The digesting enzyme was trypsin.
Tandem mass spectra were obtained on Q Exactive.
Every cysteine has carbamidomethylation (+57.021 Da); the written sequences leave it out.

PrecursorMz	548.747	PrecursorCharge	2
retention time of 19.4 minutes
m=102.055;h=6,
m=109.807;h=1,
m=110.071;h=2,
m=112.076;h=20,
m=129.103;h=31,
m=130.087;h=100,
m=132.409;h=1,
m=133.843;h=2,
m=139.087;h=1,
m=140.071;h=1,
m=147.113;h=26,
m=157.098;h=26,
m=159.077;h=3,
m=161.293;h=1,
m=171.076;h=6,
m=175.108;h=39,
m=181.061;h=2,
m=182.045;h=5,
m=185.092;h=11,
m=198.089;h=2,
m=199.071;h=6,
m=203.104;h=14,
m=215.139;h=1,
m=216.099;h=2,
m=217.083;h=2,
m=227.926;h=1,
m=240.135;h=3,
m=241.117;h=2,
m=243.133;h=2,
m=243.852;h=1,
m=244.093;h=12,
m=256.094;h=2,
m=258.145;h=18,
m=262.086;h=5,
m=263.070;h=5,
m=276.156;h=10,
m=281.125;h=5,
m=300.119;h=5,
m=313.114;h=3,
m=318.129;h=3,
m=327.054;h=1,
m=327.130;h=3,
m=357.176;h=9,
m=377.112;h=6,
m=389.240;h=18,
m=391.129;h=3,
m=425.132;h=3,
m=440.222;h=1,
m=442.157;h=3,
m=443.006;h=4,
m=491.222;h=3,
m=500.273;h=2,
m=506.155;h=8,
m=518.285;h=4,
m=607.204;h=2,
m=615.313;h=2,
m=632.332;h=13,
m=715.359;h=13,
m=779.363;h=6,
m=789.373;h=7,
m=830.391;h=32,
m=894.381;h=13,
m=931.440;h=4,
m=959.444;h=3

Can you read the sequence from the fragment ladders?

The precursor's neutral mass is 1095.479 Da, given m/z 548.747 and charge 2+.

y ions: C-terminus first, starting mass water plus a proton (19.018):
y1 147.113: +128.095 = K
y2 276.156: +129.043 = E
y3 389.240: +113.084 = L/I
y4 518.285: +129.045 = E
y5 632.332: +114.047 = N
y6 779.363: +147.031 = M(+15.99)
y7 894.381: +115.018 = D
Step from the last y ion to MH+: 202.11 = a gap consistent with T + T

Stepping through the b ions from the N-terminus, beginning from a proton (1.007):
b2 203.104: +202.097 = a gap (could be A + M, or T + T, in either order)
b3 318.129: +115.025 = D

From these steps alone: (202.097 Da)DM(ox)NELEK. Mass does not tell L from I, so L stands for either.

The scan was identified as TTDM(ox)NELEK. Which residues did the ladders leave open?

The gap of 202.097 is TT, calculated 202.095.
Total: 1095.475 Da calculated, 1095.479 Da from the precursor.

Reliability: 0.99
Peak annotations: 102.055 (Imm-E), 129.103 (y1-H2O), 130.087 (y1-NH3), 147.113 (y1), 175.108 (a2), 185.092 (b2-H2O), 199.071 (internal TD-H2O), 203.104 (b2), 215.139 (internal EL-CO), 216.099 (internal NE-CO), 217.083 (internal TD), 243.133 (internal EL), 244.093 (internal NE), 258.145 (y2-H2O), 262.086 (internal M(ox)N), 263.070 (internal DM(ox)), 276.156 (y2), 300.119 (b3-H2O), 318.129 (b3), 357.176 (internal NEL), 377.112 (internal DM(ox)N), 389.240 (y3), 391.129 (internal M(ox)NE), 500.273 (y4-H2O), 506.155 (internal DM(ox)NE), 518.285 (y4), 632.332 (y5), 779.363 (y6), 830.391 (y7-CH4SO), 894.381 (y7), 931.440 (y8-CH4SO)